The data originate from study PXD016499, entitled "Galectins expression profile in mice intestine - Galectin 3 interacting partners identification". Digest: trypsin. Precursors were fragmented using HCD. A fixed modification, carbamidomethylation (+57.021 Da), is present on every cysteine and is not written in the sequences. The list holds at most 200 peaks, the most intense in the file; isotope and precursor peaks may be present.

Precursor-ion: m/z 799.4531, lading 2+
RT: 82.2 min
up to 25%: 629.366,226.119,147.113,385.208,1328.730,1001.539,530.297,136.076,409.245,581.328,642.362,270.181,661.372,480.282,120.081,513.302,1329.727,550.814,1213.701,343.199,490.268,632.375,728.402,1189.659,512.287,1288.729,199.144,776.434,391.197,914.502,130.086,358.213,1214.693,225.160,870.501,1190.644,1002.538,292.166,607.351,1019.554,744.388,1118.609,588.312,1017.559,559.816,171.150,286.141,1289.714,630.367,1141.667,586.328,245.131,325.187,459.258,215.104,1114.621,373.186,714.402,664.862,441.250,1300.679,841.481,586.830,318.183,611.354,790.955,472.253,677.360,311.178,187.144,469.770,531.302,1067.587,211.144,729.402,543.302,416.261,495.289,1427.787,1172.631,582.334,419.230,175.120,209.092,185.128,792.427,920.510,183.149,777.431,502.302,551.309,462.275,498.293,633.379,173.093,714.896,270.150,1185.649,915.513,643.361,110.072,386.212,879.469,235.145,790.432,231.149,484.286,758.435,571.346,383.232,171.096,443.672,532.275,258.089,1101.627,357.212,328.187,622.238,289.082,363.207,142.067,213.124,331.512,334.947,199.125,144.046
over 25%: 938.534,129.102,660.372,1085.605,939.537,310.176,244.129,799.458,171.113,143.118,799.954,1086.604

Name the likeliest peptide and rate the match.
1. GLVDKFPLFTAVYK (99%)

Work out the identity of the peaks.
y1 (147.113), y2 (310.176), y3 (409.245), y4 (480.282), y5 (581.328), y6 (728.402), y7 (841.481), y8 (938.534), y8(2+) (469.770), y9 (1085.605), y9(2+) (543.302), y10 (1213.701), y10(2+) (607.351), y11 (1328.730), y11(2+) (664.862), y12 (1427.787), y12(2+) (714.402), b2 (171.113), b3 (270.181), b4 (385.208), b5 (513.302), b6 (660.372), b8 (870.501), b10(2+) (559.816), b11 (1189.659), b12 (1288.729), y1-H2O (129.102), y1-NH3 (130.086), y2-H2O (292.166), y4-H2O (462.275), y9-H2O (1067.587), b5-H2O (495.289), b6-H2O (642.362), b10-H2O(2+) (550.814), b11-NH3 (1172.631), b11-H2O(2+) (586.328), a2 (143.118), a4 (357.212), a6 (632.375), precursor(2+) (799.458), int. TA (173.093), int. PL-CO (183.149), int. PL (211.144), int. VD (215.104), int. DK (244.129), int. LVD (328.187), int. VDK (343.199), int. FPL (358.213), int. DKF (391.197), int. FTAV (419.230), int. PLFT (459.258), int. VDKF (490.268), int. PLFTA (530.297), int. PLFTAV (629.366), imm. F (120.081), imm. Y (136.076), int. DK 13C (245.131), y2 13C (311.178), b4 13C (386.212), int. PLFTA 13C (531.302), y5 13C (582.334), b11-H2O(2+) 13C (586.830), int. PLFTAV 13C (630.367), a6 13C (633.379), b6-H2O 13C (643.361), b6 13C (661.372), y6 13C (729.402), precursor(2+) 13C (799.954), y8 13C (939.537), y9 13C (1086.604), y11 13C (1329.727)

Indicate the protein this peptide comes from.
Glycerol-3-phosphate dehydrogenase [NAD(+)], cytoplasmic (Gpd1, P13707), residues 314 to 327.